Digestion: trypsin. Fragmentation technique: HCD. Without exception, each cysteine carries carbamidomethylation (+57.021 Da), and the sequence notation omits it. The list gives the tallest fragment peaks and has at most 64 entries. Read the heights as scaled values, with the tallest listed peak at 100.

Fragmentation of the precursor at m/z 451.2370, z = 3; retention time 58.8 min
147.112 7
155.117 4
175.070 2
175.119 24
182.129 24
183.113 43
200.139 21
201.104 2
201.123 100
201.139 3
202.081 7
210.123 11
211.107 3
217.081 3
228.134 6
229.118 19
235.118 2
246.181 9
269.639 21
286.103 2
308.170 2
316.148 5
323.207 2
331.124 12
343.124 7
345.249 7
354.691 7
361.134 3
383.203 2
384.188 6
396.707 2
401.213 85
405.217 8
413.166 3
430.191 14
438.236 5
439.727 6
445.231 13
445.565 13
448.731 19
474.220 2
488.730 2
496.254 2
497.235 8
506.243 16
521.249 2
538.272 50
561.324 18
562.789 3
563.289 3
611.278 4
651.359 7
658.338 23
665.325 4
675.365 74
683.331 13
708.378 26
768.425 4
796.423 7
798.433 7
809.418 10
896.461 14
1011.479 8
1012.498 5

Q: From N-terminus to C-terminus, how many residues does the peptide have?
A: 12 residues in total.

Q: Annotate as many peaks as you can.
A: 175.119 = y1; 200.139 = a2; 201.123 = internal-LD-CO; 210.123 = b2-H2O; 211.107 = b2-NH3; 228.134 = b2; 229.118 = internal-LD; 235.118 = internal-HP; 269.639 = y4 2+; 308.170 = internal-GIH; 316.148 = internal-LDS; 323.207 = b3-H2O; 354.691 = y6 2+; 361.134 = internal-DSTG; 383.203 = y3-H2O; 384.188 = y3-NH3; 396.707 = y7-NH3 2+; 401.213 = y3; 405.217 = y7 2+; 438.236 = b4-H2O; 439.727 = y8-H2O 2+; 445.231 = parent-H2O 3+; 445.565 = parent-NH3 3+; 448.731 = y8 2+; 497.235 = y9-H2O 2+; 506.243 = y9 2+; 521.249 = y4-NH3; 538.272 = y4; 562.789 = y10 2+; 563.289 = y10 2+ isotope; 651.359 = y5; 683.331 = b7-H2O; 708.378 = y6; 796.423 = b8-H2O; 809.418 = y7; 896.461 = y8; 1011.479 = y9

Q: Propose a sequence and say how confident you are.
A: QVLDSTGIHPER [99%]

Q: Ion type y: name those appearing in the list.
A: y1, y3, y4, y5, y6, y7, y8, y9 and y10.